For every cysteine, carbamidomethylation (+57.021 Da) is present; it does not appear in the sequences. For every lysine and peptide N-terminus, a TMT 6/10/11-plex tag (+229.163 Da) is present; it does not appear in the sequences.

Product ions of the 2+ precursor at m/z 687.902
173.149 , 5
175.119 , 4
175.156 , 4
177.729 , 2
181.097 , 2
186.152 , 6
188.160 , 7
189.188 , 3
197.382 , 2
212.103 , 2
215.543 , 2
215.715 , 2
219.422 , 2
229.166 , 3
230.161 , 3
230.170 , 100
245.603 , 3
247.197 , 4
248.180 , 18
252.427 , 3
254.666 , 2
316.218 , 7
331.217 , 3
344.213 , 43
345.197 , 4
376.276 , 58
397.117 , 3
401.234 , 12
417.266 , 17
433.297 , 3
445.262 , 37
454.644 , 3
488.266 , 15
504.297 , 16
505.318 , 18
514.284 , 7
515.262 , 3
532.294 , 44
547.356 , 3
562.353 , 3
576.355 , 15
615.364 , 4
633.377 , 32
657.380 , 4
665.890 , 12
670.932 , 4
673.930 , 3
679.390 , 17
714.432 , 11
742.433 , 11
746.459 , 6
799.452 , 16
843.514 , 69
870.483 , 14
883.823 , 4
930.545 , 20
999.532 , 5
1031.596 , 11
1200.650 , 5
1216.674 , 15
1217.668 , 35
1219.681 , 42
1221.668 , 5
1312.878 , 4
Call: NTSPLGAEK
Match confidence: 0.99
Next best: -
Modifications: only the fixed ones | Bond coverage: 8 of 8 | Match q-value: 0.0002 | Taxon: Homo sapiens | Order not fixed by the main ion series: none
Identified fragments: [(376.28, "y1 +K"), (505.32, "y2 +E"), (576.36, "y3 +A"), (633.38, "y4 +G"), (746.46, "y5 +L"), (843.51, "y6 +P"), (930.55, "y7 +S"), (1031.60, "y8 +T"), (344.21, "b1 +N"), (445.26, "b2 +T"), (532.29, "b3 +S"), (742.43, "b5 +PL"), (799.45, "b6 +G"), (870.48, "b7 +A"), (999.53, "b8 +E"), (615.36, "y4-H2O"), (514.28, "b3-H2O"), (515.26, "b3-NH3"), (316.22, "a1"), (417.27, "a2"), (504.30, "a3"), (714.43, "a5"), (679.39, "parent-NH3 2+"), (230.17, "tag ion")]

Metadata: Organism of origin: Homo sapiens. Experimental condition: material: lung tissue; clinical group: never-smoker lung adenocarcinoma without EGFR or ALK alteration; extract: tryptic peptides, high-pH reversed-phase fraction, global proteome; fraction: 17. The enzyme used for digestion was trypsin. MS instrument: Q Exactive | fragmentation: HCD.